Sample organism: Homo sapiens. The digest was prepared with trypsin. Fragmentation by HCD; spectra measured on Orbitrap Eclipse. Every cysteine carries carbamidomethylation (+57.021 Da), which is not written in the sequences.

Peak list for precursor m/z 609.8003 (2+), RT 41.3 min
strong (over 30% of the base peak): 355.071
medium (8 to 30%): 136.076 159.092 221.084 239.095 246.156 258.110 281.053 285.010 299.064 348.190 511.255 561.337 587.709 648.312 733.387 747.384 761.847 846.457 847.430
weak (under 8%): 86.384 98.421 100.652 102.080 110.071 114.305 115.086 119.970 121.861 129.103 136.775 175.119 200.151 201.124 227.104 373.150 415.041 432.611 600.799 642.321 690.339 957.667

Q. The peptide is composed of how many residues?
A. It has 10 residues.

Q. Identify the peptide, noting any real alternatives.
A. EGWVVHYSNK, 99%

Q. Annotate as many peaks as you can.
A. 348.190: y3, 511.255: y4, 648.312: y5, 747.384: y6, 846.457: y7, 373.150: b3, 129.103: y1-H2O, 690.339: b6-H2O, 600.799: p-H2O²⁺, 110.071: H immonium, 136.076: Y immonium, 159.092: W immonium

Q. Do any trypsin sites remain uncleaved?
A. Missed sites: 0.